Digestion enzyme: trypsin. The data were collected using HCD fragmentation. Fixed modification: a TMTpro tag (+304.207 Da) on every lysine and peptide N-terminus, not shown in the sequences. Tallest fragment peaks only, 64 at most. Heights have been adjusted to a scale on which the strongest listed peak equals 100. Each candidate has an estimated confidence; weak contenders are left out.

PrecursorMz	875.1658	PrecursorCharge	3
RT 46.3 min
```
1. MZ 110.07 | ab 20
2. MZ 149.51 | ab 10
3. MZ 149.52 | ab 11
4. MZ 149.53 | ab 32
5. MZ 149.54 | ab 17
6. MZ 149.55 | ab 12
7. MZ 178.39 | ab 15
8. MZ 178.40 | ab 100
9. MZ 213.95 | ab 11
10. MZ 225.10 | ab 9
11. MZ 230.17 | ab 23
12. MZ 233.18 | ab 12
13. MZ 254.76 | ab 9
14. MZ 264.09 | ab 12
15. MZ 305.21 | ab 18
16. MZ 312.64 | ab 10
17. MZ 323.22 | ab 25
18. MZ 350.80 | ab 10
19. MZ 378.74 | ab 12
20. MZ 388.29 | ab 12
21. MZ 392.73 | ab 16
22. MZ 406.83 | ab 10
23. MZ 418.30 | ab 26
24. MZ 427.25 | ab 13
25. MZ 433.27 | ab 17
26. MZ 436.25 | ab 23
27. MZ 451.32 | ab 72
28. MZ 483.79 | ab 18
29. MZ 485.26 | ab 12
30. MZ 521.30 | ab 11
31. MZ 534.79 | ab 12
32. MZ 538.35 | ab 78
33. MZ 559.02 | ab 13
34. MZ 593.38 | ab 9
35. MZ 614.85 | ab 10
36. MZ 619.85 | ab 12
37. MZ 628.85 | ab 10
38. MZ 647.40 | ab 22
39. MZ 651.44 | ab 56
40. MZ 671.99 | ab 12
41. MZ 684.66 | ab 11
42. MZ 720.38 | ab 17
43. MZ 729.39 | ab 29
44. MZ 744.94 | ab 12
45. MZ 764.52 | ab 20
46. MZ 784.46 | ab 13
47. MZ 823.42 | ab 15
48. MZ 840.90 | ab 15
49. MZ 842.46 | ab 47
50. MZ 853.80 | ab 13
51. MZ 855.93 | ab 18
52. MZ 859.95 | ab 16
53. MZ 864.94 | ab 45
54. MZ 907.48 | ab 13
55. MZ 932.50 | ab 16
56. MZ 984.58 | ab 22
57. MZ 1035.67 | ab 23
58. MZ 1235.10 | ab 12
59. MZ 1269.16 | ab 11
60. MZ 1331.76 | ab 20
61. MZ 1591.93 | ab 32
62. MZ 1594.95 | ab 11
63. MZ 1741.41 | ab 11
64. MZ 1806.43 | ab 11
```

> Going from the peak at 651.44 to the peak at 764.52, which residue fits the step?
Subtraction gives 113.08, which matches the residue mass of leucine or isoleucine (L/I) (113.08).

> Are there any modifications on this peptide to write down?
None.

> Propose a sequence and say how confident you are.
QITHSLGGGTGSGMGTLLISK [0.99]

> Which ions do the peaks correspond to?
451.32: y1; 538.35: y2; 651.44: y3; 764.52: y4; 1035.67: y7; 433.27: b1; 647.40: b3; 784.46: b4; 392.73: b4 2+; 436.25: b5 2+; 984.58: b6; 521.30: b7 2+; 628.85: b10 2+; 729.39: b13 2+; 823.42: b15 2+; 427.25: b5-H2O 2+; 483.79: b6-H2O 2+; 619.85: b10-H2O 2+; 720.38: b13-H2O 2+; 864.94: b16-H2O 2+; 225.10: internal HS; 110.07: imm. H; 305.21: tag ion